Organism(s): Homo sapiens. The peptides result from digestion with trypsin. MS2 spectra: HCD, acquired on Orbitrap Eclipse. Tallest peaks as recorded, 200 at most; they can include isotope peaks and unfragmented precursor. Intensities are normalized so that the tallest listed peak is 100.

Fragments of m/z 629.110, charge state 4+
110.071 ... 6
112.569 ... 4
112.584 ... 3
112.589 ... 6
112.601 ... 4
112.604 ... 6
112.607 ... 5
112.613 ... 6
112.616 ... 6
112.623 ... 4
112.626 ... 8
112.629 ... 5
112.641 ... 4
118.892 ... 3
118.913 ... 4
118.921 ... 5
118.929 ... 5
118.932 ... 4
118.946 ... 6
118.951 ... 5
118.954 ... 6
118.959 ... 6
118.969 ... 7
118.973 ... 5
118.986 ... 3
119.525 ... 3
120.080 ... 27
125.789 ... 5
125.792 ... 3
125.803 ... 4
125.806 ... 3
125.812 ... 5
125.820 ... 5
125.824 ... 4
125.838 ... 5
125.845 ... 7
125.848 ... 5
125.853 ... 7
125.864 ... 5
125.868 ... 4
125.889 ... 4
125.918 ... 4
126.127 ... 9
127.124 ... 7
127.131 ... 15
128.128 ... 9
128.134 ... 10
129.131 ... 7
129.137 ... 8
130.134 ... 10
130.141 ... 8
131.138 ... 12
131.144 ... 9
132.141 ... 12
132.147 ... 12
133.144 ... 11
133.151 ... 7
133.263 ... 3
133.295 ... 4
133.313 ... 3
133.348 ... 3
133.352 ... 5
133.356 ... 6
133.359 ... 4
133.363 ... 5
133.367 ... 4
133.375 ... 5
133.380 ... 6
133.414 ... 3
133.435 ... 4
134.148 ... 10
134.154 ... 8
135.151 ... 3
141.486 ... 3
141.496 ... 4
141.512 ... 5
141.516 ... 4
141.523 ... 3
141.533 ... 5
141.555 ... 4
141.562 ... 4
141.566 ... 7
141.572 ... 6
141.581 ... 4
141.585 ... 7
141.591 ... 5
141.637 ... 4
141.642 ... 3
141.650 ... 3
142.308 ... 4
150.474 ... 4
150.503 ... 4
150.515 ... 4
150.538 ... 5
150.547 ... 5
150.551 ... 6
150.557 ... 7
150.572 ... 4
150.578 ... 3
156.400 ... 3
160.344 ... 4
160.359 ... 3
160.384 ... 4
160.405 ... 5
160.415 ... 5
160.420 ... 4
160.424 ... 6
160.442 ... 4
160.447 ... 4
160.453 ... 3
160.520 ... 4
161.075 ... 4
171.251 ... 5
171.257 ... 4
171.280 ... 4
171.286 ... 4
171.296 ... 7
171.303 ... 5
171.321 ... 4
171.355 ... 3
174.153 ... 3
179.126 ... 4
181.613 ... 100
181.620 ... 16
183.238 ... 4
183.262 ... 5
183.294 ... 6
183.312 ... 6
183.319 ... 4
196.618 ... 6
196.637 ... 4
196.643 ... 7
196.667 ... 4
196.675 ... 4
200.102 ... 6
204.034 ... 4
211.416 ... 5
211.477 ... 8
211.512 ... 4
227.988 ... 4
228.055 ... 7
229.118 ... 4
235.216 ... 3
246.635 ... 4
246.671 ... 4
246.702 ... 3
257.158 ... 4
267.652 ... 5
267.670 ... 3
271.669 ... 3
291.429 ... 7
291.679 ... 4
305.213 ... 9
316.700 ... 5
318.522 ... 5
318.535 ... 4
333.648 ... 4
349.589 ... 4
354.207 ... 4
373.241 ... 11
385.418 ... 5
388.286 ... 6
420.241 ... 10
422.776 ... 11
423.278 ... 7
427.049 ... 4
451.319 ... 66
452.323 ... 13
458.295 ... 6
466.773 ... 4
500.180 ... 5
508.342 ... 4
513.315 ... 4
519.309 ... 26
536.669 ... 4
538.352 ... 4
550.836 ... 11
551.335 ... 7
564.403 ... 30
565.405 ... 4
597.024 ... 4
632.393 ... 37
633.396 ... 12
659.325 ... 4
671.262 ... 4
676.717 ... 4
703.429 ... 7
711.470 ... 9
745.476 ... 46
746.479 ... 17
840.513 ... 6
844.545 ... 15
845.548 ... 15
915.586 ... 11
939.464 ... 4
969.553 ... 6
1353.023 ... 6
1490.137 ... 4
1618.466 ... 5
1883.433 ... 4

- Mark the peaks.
  F immonium at 120.08, reporter ion at 126.13, reporter ion at 127.12, reporter ion at 127.13, reporter ion at 128.13, reporter ion at 128.13, reporter ion at 129.13, reporter ion at 129.14, reporter ion at 130.13, reporter ion at 130.14, reporter ion at 131.14, reporter ion at 131.14, reporter ion at 132.14, reporter ion at 132.15, reporter ion at 133.14, reporter ion at 133.15, reporter ion at 134.15, reporter ion at 134.15, reporter ion at 135.15, intact tag at 305.21, b1 at 420.24, y1 at 451.32, y1 iso1 at 452.32, b2 at 519.31, y2 at 564.40, y2 iso1 at 565.41, b3 at 632.39, b3 iso1 at 633.40, y3 at 711.47, b4 at 745.48, b4 iso1 at 746.48, y4 at 840.51, b5 at 844.55, b5 iso1 at 845.55, b6 at 915.59, y5 at 969.55

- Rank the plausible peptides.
  [TMTpro]-DVLLVAQGEMALEEFLK[TMTpro], probability 99%

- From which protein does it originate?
  Cytoplasmic dynein 1 heavy chain 1 (DYNC1H1, Q14204), residues 1448 to 1464.